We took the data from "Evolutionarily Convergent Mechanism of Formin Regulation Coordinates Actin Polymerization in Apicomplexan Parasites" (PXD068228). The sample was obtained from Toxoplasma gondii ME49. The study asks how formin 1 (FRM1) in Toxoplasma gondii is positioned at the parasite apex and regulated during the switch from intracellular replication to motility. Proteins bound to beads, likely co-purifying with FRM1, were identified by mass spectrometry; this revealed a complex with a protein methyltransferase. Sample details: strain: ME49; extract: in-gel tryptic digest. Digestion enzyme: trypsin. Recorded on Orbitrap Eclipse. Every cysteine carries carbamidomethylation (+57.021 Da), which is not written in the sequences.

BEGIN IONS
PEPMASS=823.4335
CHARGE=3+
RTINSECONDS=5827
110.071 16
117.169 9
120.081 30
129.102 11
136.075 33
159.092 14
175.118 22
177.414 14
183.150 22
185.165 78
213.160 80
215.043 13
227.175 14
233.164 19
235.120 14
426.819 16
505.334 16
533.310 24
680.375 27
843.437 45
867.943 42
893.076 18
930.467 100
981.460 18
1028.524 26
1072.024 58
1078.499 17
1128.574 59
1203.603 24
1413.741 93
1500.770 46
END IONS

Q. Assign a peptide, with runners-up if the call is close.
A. VLLSSFSPHSPLSSVSYFSLASR
Posterior probability: 0.99

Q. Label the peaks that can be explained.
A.
m/z 930.47: y8
m/z 1413.74: y13
m/z 213.16: b2
m/z 185.17: a2
m/z 1128.57: y21(2+)
m/z 1072.02: y20(2+)
m/z 1500.77: y14
m/z 843.44: y7
m/z 867.94: y16(2+)
m/z 136.08: immonium Y
m/z 120.08: immonium F
m/z 680.38: y6
m/z 1028.52: y19(2+)
m/z 1203.60: y11
m/z 533.31: y5
m/z 175.12: y1
m/z 110.07: immonium H
m/z 235.12: PH internal
m/z 227.18: LL internal